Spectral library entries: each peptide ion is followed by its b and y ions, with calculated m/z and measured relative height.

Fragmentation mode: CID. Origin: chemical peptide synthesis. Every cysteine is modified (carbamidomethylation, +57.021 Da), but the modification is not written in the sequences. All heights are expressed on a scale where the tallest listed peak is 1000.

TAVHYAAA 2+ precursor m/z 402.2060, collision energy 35
(714.357,1000) "b7"; (357.682,890) "b7(2+)"
(643.320,650) "b6"; (631.320,640) "y6"
(161.092,290) "y2"; (173.092,210) "b2"
(322.164,80) "b6(2+)"; (702.357,70) "y7"
(532.251,60) "y5"; (409.219,40) "b4"
(572.283,40) "b5"; (272.160,30) "b3"
(232.129,20) "y3"; (351.682,20) "y7(2+)"

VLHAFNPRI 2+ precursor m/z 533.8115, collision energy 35
(427.735,1000) "y7(2+)"; (717.404,330) "y6"
(646.367,230) "y5"; (350.219,210) "b3"
(468.264,130) "b8(2+)"; (484.277,130) "y8(2+)"
(421.256,100) "b4"; (854.463,80) "y7"
(385.256,70) "y3"; (499.299,70) "y4"
(568.324,40) "b5"; (682.367,40) "b6"

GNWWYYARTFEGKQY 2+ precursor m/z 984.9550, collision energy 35
(894.418,1000) "b14(2+)"; (1474.654,330) "b11"
(1262.616,210) "y10"; (1659.770,200) "b13"
(1099.553,170) "y9"; (1425.680,160) "y11"
(1345.611,150) "b10"; (899.423,140) "y13(2+)"
(1097.495,130) "b8"; (806.383,110) "y12(2+)"
(1028.516,110) "y8"; (1531.675,80) "b12"
(495.256,70) "y4"; (830.389,70) "b13(2+)"
(1198.543,70) "b9"; (872.415,60) "y7"
(707.294,50) "b5"; (771.367,40) "y6"
(358.151,30) "b3"; (544.230,30) "b4"
(624.299,30) "y5"; (1611.759,30) "y12"
(310.140,20) "y2"; (870.357,20) "b6"
(941.394,20) "b7"; (438.235,10) "y3"
(673.309,10) "b10(2+)"; (713.344,10) "y11(2+)"
(956.444,10) "y14(2+)"

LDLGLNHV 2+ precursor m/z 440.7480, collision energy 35
(229.118,1000) "b2"; (652.378,430) "y6"
(539.294,320) "y5"; (369.188,160) "y3"
(342.202,120) "b3"; (326.692,100) "y6(2+)"
(482.272,80) "y4"; (382.208,60) "b7(2+)"
(767.405,60) "y7"; (512.308,50) "b5"
(399.224,40) "b4"; (763.410,30) "b7"
(384.206,20) "y7(2+)"; (255.145,10) "y2"

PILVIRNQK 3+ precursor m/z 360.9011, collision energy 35
(435.780,1000) "y7(2+)"; (492.322,390) "y8(2+)"
(211.144,120) "b2"; (379.238,100) "y6(2+)"
(329.703,40) "y5(2+)"; (658.399,40) "y5"
(324.228,30) "b3"; (346.745,30) "b6(2+)"
(423.297,30) "b4"; (757.468,20) "y6"
(147.113,10) "y1"; (403.766,10) "b7(2+)"
(467.795,10) "b8(2+)"; (545.315,10) "y4"